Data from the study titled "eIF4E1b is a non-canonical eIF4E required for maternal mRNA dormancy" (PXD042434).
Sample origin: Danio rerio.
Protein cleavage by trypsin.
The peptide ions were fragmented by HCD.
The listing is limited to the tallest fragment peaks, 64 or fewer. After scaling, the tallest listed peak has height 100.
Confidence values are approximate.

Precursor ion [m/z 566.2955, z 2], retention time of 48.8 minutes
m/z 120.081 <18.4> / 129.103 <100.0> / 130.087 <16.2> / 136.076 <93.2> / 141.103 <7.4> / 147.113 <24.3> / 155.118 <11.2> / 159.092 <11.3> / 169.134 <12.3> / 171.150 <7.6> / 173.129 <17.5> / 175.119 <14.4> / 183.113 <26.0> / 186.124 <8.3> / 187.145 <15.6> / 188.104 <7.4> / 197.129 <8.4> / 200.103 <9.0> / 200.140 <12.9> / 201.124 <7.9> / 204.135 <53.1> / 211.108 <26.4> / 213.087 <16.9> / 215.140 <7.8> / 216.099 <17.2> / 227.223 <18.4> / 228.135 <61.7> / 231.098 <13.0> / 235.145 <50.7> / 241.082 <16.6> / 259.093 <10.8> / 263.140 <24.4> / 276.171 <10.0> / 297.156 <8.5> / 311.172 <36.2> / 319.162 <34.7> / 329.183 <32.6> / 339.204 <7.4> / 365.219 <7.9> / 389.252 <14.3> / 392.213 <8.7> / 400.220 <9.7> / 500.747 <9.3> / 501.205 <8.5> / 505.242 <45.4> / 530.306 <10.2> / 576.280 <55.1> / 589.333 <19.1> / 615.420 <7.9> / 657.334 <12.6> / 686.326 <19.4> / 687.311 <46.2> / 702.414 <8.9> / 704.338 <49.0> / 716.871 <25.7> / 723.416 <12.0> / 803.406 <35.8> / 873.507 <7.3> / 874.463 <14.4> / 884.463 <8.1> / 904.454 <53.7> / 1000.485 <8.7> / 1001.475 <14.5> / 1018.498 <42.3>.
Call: INTVQAWDGK
P(correct): 0.99
Modified residues: none
Molecular formula: C50H78N14O16
Theoretical neutral mass: 1130.5720 Da
Backbone bonds with an ion: 9 of 9
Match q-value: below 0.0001
Taxon: Danio rerio
Neutral mass: 1130.576 Da
Order not fixed by the main ion series: none
Assignments:
m/z 120.081 <18.4> "unknown" / 129.103 <100.0> "y1-H2O" / 130.087 <16.2> "y1-NH3" / 136.076 <93.2> "unknown" / 141.103 <7.4> "unknown" / 147.113 <24.3> "y1" / 155.118 <11.2> "unknown" / 159.092 <11.3> "imm. W" / 169.134 <12.3> "unknown" / 171.150 <7.6> "unknown" / 173.129 <17.5> "TV-CO internal" / 175.119 <14.4> "unknown" / 183.113 <26.0> "TV-H2O internal" / 186.124 <8.3> "y2-H2O" / 187.145 <15.6> "unknown" / 188.104 <7.4> "NT-CO internal" / 197.129 <8.4> "unknown" / 200.103 <9.0> "QA internal" / 200.140 <12.9> "a2" / 201.124 <7.9> "TV internal" / 204.135 <53.1> "y2" / 211.108 <26.4> "b2-NH3" / 213.087 <16.9> "unknown" / 215.140 <7.8> "unknown" / 216.099 <17.2> "NT internal" / 227.223 <18.4> "unknown" / 228.135 <61.7> "b2" / 231.098 <13.0> "unknown" / 235.145 <50.7> "unknown" / 241.082 <16.6> "unknown" / 259.093 <10.8> "unknown" / 263.140 <24.4> "unknown" / 276.171 <10.0> "unknown" / 297.156 <8.5> "unknown" / 311.172 <36.2> "b3-H2O" / 319.162 <34.7> "y3" / 329.183 <32.6> "b3" / 339.204 <7.4> "unknown" / 365.219 <7.9> "unknown" / 389.252 <14.3> "unknown" / 392.213 <8.7> "unknown" / 400.220 <9.7> "TVQA internal" / 500.747 <9.3> "y9-H2O++" / 501.205 <8.5> "unknown" / 505.242 <45.4> "y4" / 530.306 <10.2> "unknown" / 576.280 <55.1> "y5" / 589.333 <19.1> "unknown" / 615.420 <7.9> "unknown" / 657.334 <12.6> "unknown" / 686.326 <19.4> "y6-H2O" / 687.311 <46.2> "y6-NH3" / 702.414 <8.9> "unknown" / 704.338 <49.0> "y6" / 716.871 <25.7> "unknown" / 723.416 <12.0> "unknown" / 803.406 <35.8> "y7" / 873.507 <7.3> "unknown" / 874.463 <14.4> "unknown" / 884.463 <8.1> "unknown" / 904.454 <53.7> "y8" / 1000.485 <8.7> "y9-H2O" / 1001.475 <14.5> "y9-NH3" / 1018.498 <42.3> "y9".